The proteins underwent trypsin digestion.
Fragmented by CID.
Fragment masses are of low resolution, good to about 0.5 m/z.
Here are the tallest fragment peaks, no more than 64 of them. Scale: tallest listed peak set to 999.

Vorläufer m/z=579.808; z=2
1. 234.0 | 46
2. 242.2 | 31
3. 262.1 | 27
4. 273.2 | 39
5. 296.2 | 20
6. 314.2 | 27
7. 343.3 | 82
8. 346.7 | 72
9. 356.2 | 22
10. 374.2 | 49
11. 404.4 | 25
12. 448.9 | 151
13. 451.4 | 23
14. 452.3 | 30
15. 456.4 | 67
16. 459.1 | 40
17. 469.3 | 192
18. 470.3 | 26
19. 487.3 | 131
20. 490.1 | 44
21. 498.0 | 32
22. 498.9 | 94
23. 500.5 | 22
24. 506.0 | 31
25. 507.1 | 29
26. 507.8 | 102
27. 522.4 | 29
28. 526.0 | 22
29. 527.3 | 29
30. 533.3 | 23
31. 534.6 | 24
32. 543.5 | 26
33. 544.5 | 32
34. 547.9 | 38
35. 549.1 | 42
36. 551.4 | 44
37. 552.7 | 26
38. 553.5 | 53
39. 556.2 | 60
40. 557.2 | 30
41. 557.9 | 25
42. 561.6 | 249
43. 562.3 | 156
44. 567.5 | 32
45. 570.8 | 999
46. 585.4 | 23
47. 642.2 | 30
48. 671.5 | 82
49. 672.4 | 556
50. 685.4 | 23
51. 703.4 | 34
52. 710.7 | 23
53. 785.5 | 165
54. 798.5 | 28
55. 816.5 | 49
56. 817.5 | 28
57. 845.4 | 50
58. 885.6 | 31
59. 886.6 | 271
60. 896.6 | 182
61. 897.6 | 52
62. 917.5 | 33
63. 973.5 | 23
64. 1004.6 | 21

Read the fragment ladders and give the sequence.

Neutral mass 1157.601 Da (precursor m/z 579.808, 2+).

Reading the y ions from the C-terminus, with water plus a proton (19.018) as the start:
y? 242.2: +223.2 = a stretch that the mass alone does not identify
y? 343.3: +101.1 = T
y? 456.4: +113.1 = L/I
y? 585.4: +129.0 = E
y? 672.4: +87.0 = S
y? 785.5: +113.1 = L/I
y? 886.6: +101.1 = T
From the final y ion to the full peptide (MH+): 272.0 = a stretch that the mass alone does not identify

b series from the N-terminal end, starting value H+ (1.007):
b? 273.2: +272.2 = a stretch that the mass alone does not identify
b? 374.2: +101.0 = T
b? 487.3: +113.1 = L/I
b? 703.4: +216.1 = a gap that could be D + T, or E + S
b? 816.5: +113.1 = L/I
b? 917.5: +101.0 = T
b? 1004.6: +87.1 = S
From the last b ion up to MH+ less water: 136.0 = a stretch that the mass alone does not identify

What the steps support is [272.2 Da]TLSELTS[136.0 Da]; they leave the rest open. Mass does not tell L from I, so L stands for either.

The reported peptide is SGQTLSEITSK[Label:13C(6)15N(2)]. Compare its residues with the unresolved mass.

272.2: SGQ, 272.112 by calculation
136.0: K[Label:13C(6)15N(2)], 136.109 by calculation
Its calculated mass is 1157.602 Da, and the precursor gives 1157.601.

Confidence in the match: almost certain
Peak labels:
- y2, 242.2
- b3, 273.2
- y3, 343.3
- b4-H2O, 356.2
- b4, 374.2
- y4, 456.4
- b5-H2O, 469.3
- b5, 487.3
- y9-H2O^2, 498.9
- y9^2, 507.8
- precursor-H2O^2, 570.8
- y5, 585.4
- y6, 672.4
- b7-H2O, 685.4
- b7, 703.4
- y7, 785.5
- b8-H2O, 798.5
- b8, 816.5
- b8+i, 817.5
- y8, 886.6
- b9, 917.5
- b10, 1004.6